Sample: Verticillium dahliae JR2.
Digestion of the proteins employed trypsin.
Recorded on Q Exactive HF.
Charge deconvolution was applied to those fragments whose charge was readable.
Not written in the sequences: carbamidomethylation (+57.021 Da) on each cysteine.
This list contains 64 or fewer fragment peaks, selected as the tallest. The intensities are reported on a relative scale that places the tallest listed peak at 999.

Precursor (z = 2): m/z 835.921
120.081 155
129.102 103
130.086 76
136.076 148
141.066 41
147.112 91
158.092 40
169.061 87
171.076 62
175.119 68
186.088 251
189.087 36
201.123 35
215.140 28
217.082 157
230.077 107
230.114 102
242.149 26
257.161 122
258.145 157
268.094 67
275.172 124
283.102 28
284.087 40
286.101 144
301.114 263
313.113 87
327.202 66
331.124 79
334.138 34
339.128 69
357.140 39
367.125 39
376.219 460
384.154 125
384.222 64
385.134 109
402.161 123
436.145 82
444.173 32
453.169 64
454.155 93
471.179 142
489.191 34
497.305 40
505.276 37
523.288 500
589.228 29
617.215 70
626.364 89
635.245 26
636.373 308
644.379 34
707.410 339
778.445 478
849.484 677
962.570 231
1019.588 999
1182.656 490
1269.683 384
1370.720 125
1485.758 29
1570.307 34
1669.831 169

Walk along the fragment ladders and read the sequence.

Precursor (2+) at m/z 835.921: neutral mass 1669.827 Da.

y series read C-terminus first; origin at water plus a proton (19.018):
y1 147.112: +128.094 = K
y2 275.172: +128.060 = Q
y3 376.219: +101.047 = T
y4 523.288: +147.069 = F
y5 636.373: +113.085 = L/I
y6 707.410: +71.037 = A
y7 778.445: +71.035 = A
y8 849.484: +71.039 = A
y9 962.570: +113.086 = L/I
y10 1019.588: +57.018 = G
y11 1182.656: +163.068 = Y
y12 1269.683: +87.027 = S
y13 1370.720: +101.037 = T
y14 1485.758: +115.038 = D
Gap between the last y ion and the whole peptide (MH+): 185.08 = possibly A + N, or G + Q

The b series goes from the N-terminus, and its starting value is a proton (1.007):
b2 186.088: +185.081 = possibly A + N, or G + Q
b3 301.114: +115.026 = D
b4 402.161: +101.047 = T
b5 489.191: +87.030 = S

Sequence with mass gaps: [gap 185.081]DTSYGLAAALFTQK. Read L as L or I.

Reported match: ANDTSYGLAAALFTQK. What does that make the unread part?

AN weighs 185.080, for the gap of 185.081.
Calculated mass 1669.831 Da; observed 1669.827 Da.

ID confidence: 0.99
Fragment annotation: 147.11: y1+, 275.17: y2+, 376.22: y3+, 523.29: y4+, 636.37: y5+, 707.41: y6+, 778.45: y7+, 849.48: y8+, 962.57: y9+, 1019.59: y10+, 1182.66: y11+, 1269.68: y12+, 1370.72: y13+, 1485.76: y14+, 186.09: b2+, 301.11: b3+, 402.16: b4+, 489.19: b5+, 129.10: y1-H2O+, 130.09: y1-NH3+, 257.16: y2-H2O+, 258.15: y2-NH3+, 505.28: y4-H2O+, 169.06: b2-NH3+, 283.10: b3-H2O+, 284.09: b3-NH3+, 384.15: b4-H2O+, 385.13: b4-NH3+, 471.18: b5-H2O+, 158.09: a2+, 171.08: internal TS-H2O, 189.09: internal TS, 217.08: internal DT, 230.08: internal ND, 230.11: internal TQ, 242.15: internal GLA, 313.11: internal NDT-H2O, 327.20: internal LAAA, 331.12: internal NDT, 120.08: imm F, 136.08: imm Y